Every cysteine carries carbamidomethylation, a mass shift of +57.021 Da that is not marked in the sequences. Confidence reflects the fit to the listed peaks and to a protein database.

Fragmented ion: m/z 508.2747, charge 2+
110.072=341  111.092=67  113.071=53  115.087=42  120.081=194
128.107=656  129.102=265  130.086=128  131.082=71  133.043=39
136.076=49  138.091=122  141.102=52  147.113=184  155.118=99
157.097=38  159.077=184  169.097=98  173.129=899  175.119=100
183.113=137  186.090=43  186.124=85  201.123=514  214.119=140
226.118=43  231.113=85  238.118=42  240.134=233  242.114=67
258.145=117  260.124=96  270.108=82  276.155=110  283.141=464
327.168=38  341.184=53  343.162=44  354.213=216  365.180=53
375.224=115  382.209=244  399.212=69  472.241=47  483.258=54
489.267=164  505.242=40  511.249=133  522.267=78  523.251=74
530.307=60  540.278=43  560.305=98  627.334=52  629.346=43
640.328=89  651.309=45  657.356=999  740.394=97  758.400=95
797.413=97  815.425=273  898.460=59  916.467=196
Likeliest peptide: VTGTPANVEK
Assignment confidence: 0.99
Modifications: none
Monoisotopic mass: 1014.5346 Da
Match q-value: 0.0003
Stretches of unproven order: none
What each peak is:
110.072=341 [?]  111.092=67 [?]  113.071=53 [?]  115.087=42 [?]  120.081=194 [?]
128.107=656 [?]  129.102=265 [y1-H2O]  130.086=128 [y1-NH3]  131.082=71 [int(TG-CO)]  133.043=39 [?]
136.076=49 [?]  138.091=122 [?]  141.102=52 [int(PA-CO)]  147.113=184 [y1]  155.118=99 [?]
157.097=38 [?]  159.077=184 [int(TG)]  169.097=98 [int(PA)]  173.129=899 [a2]  175.119=100 [?]
183.113=137 [b2-H2O]  186.090=43 [?]  186.124=85 [int(NV-CO)]  201.123=514 [b2]  214.119=140 [int(NV)]
226.118=43 [?]  231.113=85 [?]  238.118=42 [?]  240.134=233 [b3-H2O]  242.114=67 [int(TGT-H2O)]
258.145=117 [b3]  260.124=96 [int(TGT)]  270.108=82 [?]  276.155=110 [y2]  283.141=464 [int(PAN)]
327.168=38 [int(GTPA)]  341.184=53 [b4-H2O]  343.162=44 [int(NVE)]  354.213=216 [?]  365.180=53 [?]
375.224=115 [y3]  382.209=244 [int(PANV)]  399.212=69 [y8-H2O²⁺]  472.241=47 [y4-NH3]  483.258=54 [?]
489.267=164 [y4]  505.242=40 [?]  511.249=133 [int(PANVE)]  522.267=78 [?]  523.251=74 [?]
530.307=60 [?]  540.278=43 [?]  560.305=98 [y5]  627.334=52 [?]  629.346=43 [?]
640.328=89 [y6-NH3]  651.309=45 [?]  657.356=999 [y6]  740.394=97 [b8]  758.400=95 [y7]
797.413=97 [y8-H2O]  815.425=273 [y8]  898.460=59 [y9-H2O]  916.467=196 [y9]

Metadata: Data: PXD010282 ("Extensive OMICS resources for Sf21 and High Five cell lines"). Species in the dataset: Spodoptera frugiperda and Trichoplusia ni. Sample details: strain: Sf21; material: cells; extract: tryptic peptides, high pH reversed-phase prefractionated; method: MaxQuant Andromeda peak list, HCD FTMS. The digestion used trypsin. Fragment m/z values are singly charged equivalents where a charge could be assigned, and as recorded otherwise.